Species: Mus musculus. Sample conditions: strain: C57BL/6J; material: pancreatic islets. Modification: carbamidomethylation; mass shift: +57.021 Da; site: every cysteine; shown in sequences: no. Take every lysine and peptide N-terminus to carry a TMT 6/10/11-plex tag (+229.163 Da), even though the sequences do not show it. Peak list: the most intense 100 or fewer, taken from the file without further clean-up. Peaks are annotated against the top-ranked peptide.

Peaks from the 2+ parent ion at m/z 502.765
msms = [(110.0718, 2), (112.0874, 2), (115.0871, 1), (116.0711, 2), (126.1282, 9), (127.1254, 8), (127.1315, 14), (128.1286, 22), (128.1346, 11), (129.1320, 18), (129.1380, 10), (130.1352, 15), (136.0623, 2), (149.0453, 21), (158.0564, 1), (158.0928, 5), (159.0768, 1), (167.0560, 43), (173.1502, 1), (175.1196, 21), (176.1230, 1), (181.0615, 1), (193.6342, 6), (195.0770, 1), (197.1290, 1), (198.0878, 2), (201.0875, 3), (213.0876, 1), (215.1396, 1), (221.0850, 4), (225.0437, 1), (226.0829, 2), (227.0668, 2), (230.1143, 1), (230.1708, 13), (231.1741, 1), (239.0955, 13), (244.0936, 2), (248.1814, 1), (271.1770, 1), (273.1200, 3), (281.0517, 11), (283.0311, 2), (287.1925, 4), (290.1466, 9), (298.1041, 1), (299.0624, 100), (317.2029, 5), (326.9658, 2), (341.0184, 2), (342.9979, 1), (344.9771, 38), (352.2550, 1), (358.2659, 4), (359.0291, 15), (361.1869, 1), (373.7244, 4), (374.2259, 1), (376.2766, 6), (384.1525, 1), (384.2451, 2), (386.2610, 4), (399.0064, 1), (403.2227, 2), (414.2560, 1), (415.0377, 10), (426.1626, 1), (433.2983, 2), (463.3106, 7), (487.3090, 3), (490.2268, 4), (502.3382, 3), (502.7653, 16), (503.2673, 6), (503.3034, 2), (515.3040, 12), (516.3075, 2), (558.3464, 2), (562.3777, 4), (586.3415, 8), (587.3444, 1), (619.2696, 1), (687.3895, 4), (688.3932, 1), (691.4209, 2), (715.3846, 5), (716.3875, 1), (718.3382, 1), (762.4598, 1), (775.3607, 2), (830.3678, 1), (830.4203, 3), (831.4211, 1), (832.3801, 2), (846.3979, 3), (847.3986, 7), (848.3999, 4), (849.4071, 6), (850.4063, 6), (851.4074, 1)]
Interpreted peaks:
175.1196  y1
290.1466  y2
490.2268  y4
619.2696  y5
718.3382  y6
287.1925  b1
386.2610  b2
515.3040  b3
586.3415  b4
715.3846  b5
158.0928  y1-NH3
273.1200  y2-NH3
358.2659  a2
487.3090  a3
558.3464  a4
687.3895  a5
502.7653  prec 2+
112.0874  imm. R-NH3
230.1708  tag ion
126.1282  tag reporter
127.1254  tag reporter
127.1315  tag reporter
128.1286  tag reporter
128.1346  tag reporter
129.1320  tag reporter
129.1380  tag reporter
130.1352  tag reporter
176.1230  y1 iso1
231.1741  tag ion iso1
503.2673  prec 2+ iso1
516.3075  b3 iso1
587.3444  b4 iso1
688.3932  a5 iso1
716.3875  b5 iso1
Leading candidate: GVEAQ[Deamidated]N[Deamidated]R
Match confidence: 0.99
Formula: C38[13C]4H70N11[15N]O16
Calculated monoisotopic mass: 1003.5137 Da
Cleavages seen: 6 of 6
Order not shown by the fragments: none